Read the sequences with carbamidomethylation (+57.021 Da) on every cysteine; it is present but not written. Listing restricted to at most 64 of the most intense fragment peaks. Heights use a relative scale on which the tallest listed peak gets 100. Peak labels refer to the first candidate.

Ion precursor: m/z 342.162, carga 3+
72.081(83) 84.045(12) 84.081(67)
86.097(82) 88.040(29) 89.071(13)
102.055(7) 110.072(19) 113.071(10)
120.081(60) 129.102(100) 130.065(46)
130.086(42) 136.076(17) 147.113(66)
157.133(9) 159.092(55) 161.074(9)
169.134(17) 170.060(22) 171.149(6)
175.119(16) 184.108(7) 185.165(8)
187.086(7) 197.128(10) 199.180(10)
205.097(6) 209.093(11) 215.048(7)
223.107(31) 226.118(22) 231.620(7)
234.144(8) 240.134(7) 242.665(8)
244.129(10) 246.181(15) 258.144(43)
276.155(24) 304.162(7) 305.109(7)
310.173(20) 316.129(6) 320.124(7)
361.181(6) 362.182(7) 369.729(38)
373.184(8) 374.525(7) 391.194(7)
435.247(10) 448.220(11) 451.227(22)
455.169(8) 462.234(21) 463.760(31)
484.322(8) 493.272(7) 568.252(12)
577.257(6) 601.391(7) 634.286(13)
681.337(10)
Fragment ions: 147.113 (y1 +K); 276.155 (y2 +E); 462.234 (y3 +W); 231.620 (y3^2+); 577.257 (y4 +D); 634.286 (y5 +G); 244.129 (b2 +DK); 391.194 (b3 +F); 448.220 (b4 +G); 129.102 (y1-H2O); 130.086 (y1-NH3); 258.144 (y2-H2O); 223.107 (y3-NH3^2+); 226.118 (b2-H2O); 373.184 (b3-H2O); 88.040 (a1); 320.124 (internal FGD); 84.045 (imm(E-H2O)); 84.081 (imm(K-NH3)); 102.055 (imm(E)); 120.081 (imm(F)); 159.092 (imm(W))
Best hit: DKFGDWEK
Conf.: 99%
PTMs: none; Share of listed intensity explained: 49%; Backbone bonds with an ion: 6 of 7; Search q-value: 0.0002; Protein: non-specific serine/threonine protein kinase (PSYICH_LOCUS4557, A0A9P0CR31); Position in protein: 4876-4883; Precursor neutral mass: 1023.464 Da

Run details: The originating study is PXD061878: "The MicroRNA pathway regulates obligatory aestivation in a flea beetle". The sample analysed here came from Psylliodes chrysocephalus. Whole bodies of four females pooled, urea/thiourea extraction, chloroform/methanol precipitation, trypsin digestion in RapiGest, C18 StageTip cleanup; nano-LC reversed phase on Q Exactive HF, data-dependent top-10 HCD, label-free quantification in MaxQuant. Experimental condition: material: whole body, adult females (pool of 4). The protease here was trypsin. Dissociation method: HCD.